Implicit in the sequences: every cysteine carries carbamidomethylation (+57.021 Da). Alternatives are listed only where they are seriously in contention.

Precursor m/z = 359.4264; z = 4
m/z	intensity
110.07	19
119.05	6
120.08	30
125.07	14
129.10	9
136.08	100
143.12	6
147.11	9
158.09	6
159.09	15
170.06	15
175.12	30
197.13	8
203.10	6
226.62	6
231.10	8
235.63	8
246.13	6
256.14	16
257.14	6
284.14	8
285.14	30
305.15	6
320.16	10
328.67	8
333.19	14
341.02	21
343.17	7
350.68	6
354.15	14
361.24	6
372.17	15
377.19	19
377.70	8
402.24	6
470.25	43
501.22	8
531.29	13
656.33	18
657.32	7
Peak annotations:
ion	m/z
y1	175.12
y3	333.19
y4	470.25
y4++	235.63
y5	656.33
y5++	328.67
y6++	377.19
b2	285.14
b3	372.17
y1-NH3	158.09
y4-H2O++	226.62
y5-NH3++	320.16
b3-H2O	354.15
b4-H2O	501.22
a2	257.14
PW-CO internal	256.14
PW internal	284.14
immonium H	110.07
immonium F	120.08
immonium Y	136.08
immonium W	159.09
Candidates, best first:
* FHSFYPWHTGR (very high, 99%)
Calculated mass: 1433.6629 Da
Mass error: +9.5 ppm
Share of listed intensity explained: 72%
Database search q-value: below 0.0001
Species: Homo sapiens
Measured neutral mass: 1433.676 Da
Stretches of unproven order: F1-H2, F4-Y5, T9-G10

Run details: The sample material stems from Homo sapiens. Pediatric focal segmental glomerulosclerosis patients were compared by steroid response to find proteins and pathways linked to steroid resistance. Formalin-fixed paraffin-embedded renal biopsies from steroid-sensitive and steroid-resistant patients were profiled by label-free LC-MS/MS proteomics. FFPE sections deparaffinized (xylene, ethanol series), lysed/reduced/alkylated at 99°C, trypsin digested, C18 desalted; EASY-nLC 1200 C18 75 min gradient on Q Exactive HF-X, DDA, HCD. The sample: material: kidney biopsy, formalin-fixed paraffin-embedded; clinical group: focal segmental glomerulosclerosis (children). The peptides come from proteins digested with trypsin. Ions fragmented via HCD.